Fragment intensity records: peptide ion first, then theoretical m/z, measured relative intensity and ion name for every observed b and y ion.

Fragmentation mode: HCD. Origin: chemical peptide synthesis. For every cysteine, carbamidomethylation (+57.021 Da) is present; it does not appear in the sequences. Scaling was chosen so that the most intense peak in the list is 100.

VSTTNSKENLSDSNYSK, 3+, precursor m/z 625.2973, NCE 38
[800.342,100](y7) [234.145,78](y2) [598.283,74](y5) [713.310,53](y6) [187.108,42](b2) [397.208,42](y3) [1156.512,37](y10) [1027.469,35](y9) [147.113,29](y1) [913.426,27](y8)
[511.251,24](y4) [642.807,14](y11^2+) [686.323,14](y12^2+) [793.868,13](y14^2+) [743.344,11](y13^2+) [1284.607,10](y11) [844.392,9](y15^2+) [887.908,9](y16^2+) [1371.639,7](y12) [961.458,6](b9)
[199.108,3](y3^2+) [847.416,2](b8) [503.246,1](b5)

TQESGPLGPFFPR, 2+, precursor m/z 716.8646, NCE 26
[230.114,100](b2) [1203.616,88](y11) [1074.573,72](y10) [720.383,66](y6) [930.520,62](y8) [272.172,51](y2) [987.541,50](y9) [359.156,43](b3) [663.361,43](y5) [419.240,17](y3)
[446.188,16](b4) [503.210,13](b5) [713.346,13](b7) [1161.557,13](b11) [602.311,9](y11^2+) [770.368,9](b8) [465.763,5](y8^2+) [666.341,5](y12^2+) [833.467,5](y7) [1014.489,5](b10)
[175.119,4](y1) [494.274,4](y9^2+) [537.790,2](y10^2+) [566.309,2](y4) [600.262,1](b6)

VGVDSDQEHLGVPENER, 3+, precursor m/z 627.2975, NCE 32
[644.300,100](y5) [800.390,69](y7) [890.908,58](y16^2+) [812.864,55](y14^2+) [755.350,30](y13^2+) [913.474,30](y8) [157.097,25](b2) [862.398,16](y15^2+) [1050.533,16](y9) [1137.517,15](b11)
[525.770,10](y9^2+) [175.119,9](y1) [743.368,9](y6) [322.654,8](y5^2+) [418.204,8](y3) [654.321,6](y11^2+) [711.834,6](y12^2+) [1179.575,6](y10) [256.166,5](b3) [371.193,4](b4)
[1080.496,4](b10) [547.247,3](y4) [304.162,2](y2) [484.209,2](b9^2+) [372.188,1](y6^2+) [590.291,1](y10^2+) [853.387,1](b16^2+)

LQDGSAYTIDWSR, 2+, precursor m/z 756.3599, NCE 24
[1270.570,100](y11) [242.150,71](b2) [940.452,42](y7) [777.389,40](y6) [1011.489,27](y8) [563.257,26](y4) [1155.543,24](y10) [357.177,20](b3) [448.230,17](y3) [676.341,16](y5)
[699.818,15](y12^2+) [1098.521,12](y9) [262.151,9](y2) [572.267,7](b6) [501.230,6](b5) [735.331,6](b7) [414.198,5](b4) [175.119,3](y1) [1064.490,3](b10) [836.378,2](b8)
[949.463,2](b9) [1398.628,1](y12)

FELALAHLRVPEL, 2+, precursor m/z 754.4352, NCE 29
[277.118,100](b2) [934.547,96](y8) [358.197,91](y3) [863.510,88](y7) [616.380,70](y11^2+) [390.202,67](b3) [461.239,58](b4) [726.451,51](y6) [1047.631,47](y9) [613.367,44](y5)
[1150.673,38](b10) [559.838,37](y10^2+) [688.888,35](b12^2+) [1118.668,35](y10) [526.306,24](b9^2+) [524.319,20](y9^2+) [575.840,20](b10^2+) [782.420,18](b7) [432.259,17](y7^2+) [1231.752,17](y11)
[574.324,16](b5) [457.266,15](y4) [1051.605,14](b9) [680.901,13](y12^2+) [895.504,13](b8) [467.777,12](y8^2+) [645.361,12](b6) [624.367,8](b11^2+) [261.145,3](y2) [132.102,2](y1)
[1360.795,1](y12)

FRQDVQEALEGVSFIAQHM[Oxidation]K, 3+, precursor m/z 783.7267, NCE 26
[977.487,100](y8) [974.469,77](b8) [487.738,70](b8^2+) [630.303,68](y5) [637.312,55](b11^2+) [1133.577,49](y10) [890.455,43](y7) [743.387,38](y6) [489.247,36](y8^2+) [567.292,32](y10^2+)
[903.432,32](b7) [1087.553,30](b9) [1273.617,30](b11) [431.207,28](y3) [452.220,28](b7^2+) [608.801,28](b10^2+) [544.280,26](b9^2+) [730.362,25](b13^2+) [1216.596,25](b10) [294.148,23](y2)
[686.846,23](b12^2+) [774.389,23](b6) [1262.620,23](y11) [631.814,19](y11^2+) [860.439,19](b15^2+) [559.266,17](y4) [646.331,17](b5) [372.197,13](y6^2+) [547.262,13](b4) [147.113,8](y1)
[538.781,8](y9^2+) [1102.034,8](b19^2+) [1372.686,8](b12) [445.731,6](y7^2+) [688.356,6](y12^2+) [852.425,6](y15^2+) [1076.556,6](y9) [387.698,4](b6^2+)

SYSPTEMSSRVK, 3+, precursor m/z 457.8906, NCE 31
[561.285,100](y10^2+) [517.769,84](y9^2+) [576.346,51](y5) [707.387,50](y6) [251.103,46](b2) [937.477,42](y8) [836.429,38](y7) [147.113,23](y1) [469.242,23](y8^2+) [489.314,10](y4)
[338.135,7](b3) [354.197,5](y6^2+) [418.718,5](y7^2+) [642.816,3](y11^2+) [1034.530,3](y9) [246.181,2](y2)

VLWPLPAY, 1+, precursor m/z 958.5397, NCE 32
[350.171,100](y3) [496.292,24](b4) [560.308,15](y5) [399.239,8](b3) [746.387,8](y6) [213.160,6](b2) [463.255,5](y4) [253.118,4](y2) [609.376,3](b5)

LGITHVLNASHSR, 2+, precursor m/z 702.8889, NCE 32
[784.406,100](y7) [883.474,67](y8) [510.770,40](y9^2+) [561.294,36](y10^2+) [671.322,34](y6) [1020.533,34](y9) [621.372,27](b6) [522.303,22](b5) [646.347,16](y12^2+) [1121.581,16](y10)
[557.279,11](y5) [486.242,10](y4) [617.836,8](y11^2+) [734.456,7](b7) [175.119,6](y1) [262.151,6](y2) [385.245,6](b4) [284.197,5](b3) [399.210,5](y3) [171.113,3](b2)
[848.499,3](b8) [919.536,3](b9) [442.241,2](y8^2+) [1006.568,1](b10) [1143.627,1](b11)